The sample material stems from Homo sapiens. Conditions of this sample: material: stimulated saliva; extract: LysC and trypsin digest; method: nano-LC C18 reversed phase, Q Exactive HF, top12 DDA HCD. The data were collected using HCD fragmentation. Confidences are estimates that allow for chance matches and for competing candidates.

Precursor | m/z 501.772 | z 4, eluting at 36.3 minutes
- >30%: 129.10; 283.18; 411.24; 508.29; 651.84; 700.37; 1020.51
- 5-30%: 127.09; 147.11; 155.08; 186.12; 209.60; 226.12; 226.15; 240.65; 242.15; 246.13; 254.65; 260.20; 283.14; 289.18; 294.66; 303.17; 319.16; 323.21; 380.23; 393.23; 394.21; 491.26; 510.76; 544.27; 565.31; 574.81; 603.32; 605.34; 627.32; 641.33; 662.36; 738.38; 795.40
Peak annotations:
147.11	y1
319.16	y3
544.27	y5
641.33	y6
738.38	y7
795.40	y8
1020.51	y10
510.76	y10 2+
574.81	y11 2+
603.32	y12 2+
651.84	y13 2+
700.37	y14 2+
226.15	b2
411.24	b4
508.29	b5
254.65	b5 2+
605.34	b6
303.17	b6 2+
129.10	y1-H2O
393.23	b4-H2O
394.21	b4-NH3
491.26	b5-NH3
246.13	b5-NH3 2+
294.66	b6-NH3 2+
127.09	int(GP-CO)
155.08	int(GP)
186.12	int(GK)
226.12	int(PQ)
283.14	int(PQG)
283.18	int(PGK)
380.23	int(PPGK)
565.31	int(PGKPQG)
What it could be:
1. KPQGPPPPGKPQGPPPQGDK (prob. 99%)
Modified residues: none
Intensity explained: 91%
Backbone bonds with an ion: 14 of 19
Residues the ladder does not order: K1-P2, Q3-G4, P11-Q12, P16-Q17, G18-D19